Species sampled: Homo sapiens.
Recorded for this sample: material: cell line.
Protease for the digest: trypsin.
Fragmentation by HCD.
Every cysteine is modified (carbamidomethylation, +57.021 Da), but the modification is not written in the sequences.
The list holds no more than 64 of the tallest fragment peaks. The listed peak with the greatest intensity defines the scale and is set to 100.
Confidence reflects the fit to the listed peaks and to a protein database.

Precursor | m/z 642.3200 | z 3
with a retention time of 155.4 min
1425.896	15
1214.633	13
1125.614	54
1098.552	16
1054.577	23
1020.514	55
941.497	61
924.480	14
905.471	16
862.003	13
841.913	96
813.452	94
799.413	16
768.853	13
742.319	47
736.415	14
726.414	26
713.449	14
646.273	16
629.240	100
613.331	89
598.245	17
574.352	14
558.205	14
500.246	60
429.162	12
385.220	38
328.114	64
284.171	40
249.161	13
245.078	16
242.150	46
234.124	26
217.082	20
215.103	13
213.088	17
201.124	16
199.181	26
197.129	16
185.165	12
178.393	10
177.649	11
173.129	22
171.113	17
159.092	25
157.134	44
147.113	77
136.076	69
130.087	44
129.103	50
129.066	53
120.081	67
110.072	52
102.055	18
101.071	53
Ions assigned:
m/z 101.071: a2
m/z 102.055: imm. E
m/z 110.072: imm. H
m/z 129.066: b2
m/z 129.103: y1-H2O
m/z 130.087: y1-NH3
m/z 147.113: y1
m/z 173.129: internal-SL-CO
m/z 201.124: internal-SL
m/z 213.088: internal-PD
m/z 217.082: internal-DT
m/z 242.150: b3
m/z 284.171: y2
m/z 328.114: internal-PDD
m/z 385.220: y3
m/z 429.162: internal-PDDT
m/z 500.246: y4
m/z 558.205: internal-PDDTE
m/z 613.331: y5
m/z 629.240: internal-PDDTEA
m/z 726.414: y6
m/z 813.452: y7
m/z 841.913: y15++
m/z 924.480: y8-NH3
m/z 941.497: y8
m/z 1054.577: y9
m/z 1125.614: y10
First choice: GALPDDTEALQSLIDTHK isolated at M+1, 90%
Modified residues: none; Elemental formula: C82H134N22O31; Theoretical neutral mass: 1922.9585 Da; Matched intensity: 66%; Source protein: Microtubule-actin cross-linking factor 1, isoforms 6/7 (MACF1, O94854); Position in protein: 2923-2940; Measured neutral mass: 1923.938 Da (M+1 peak)